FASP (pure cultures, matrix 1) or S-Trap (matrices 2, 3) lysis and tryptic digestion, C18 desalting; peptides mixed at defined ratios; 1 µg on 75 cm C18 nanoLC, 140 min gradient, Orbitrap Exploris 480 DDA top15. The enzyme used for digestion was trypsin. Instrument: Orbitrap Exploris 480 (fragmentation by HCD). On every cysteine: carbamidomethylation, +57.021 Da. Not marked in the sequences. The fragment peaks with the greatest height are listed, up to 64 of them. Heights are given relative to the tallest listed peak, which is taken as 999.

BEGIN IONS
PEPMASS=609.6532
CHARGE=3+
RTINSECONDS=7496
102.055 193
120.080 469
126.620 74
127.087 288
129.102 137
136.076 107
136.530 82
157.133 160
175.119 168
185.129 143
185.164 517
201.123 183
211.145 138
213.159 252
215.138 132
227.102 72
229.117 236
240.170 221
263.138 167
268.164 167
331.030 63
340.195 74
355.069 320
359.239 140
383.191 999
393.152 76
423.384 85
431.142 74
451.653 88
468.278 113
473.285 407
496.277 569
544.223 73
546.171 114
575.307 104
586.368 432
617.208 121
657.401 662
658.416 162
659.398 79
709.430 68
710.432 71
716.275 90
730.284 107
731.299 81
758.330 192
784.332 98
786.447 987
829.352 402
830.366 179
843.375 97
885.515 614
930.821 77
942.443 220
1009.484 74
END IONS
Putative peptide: IVADDEDAIVEALNALR 99%
PTMs: none
Precursor mass error: -2.4 ppm
Explained intensity: 50%
Cleavages seen: 10 of 16
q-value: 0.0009
Observed mass: 1825.938 Da
Residues whose order the peaks leave open: I1-V2, A3-D7, A15-L16
Matched peaks: 786.447 (y7); 657.401 (y6); 885.515 (y8); 185.164 (a2); 586.368 (y5); 473.285 (y4); 829.352 (b8); 213.159 (b2); 229.117 (VE internal); 942.443 (b9); 102.055 (imm. E); 758.330 (b7); 201.123 (VE-CO internal); 175.119 (y1); 157.133 (AI-CO internal); 185.129 (AI internal); 359.239 (y3); 431.142 (ADDE internal)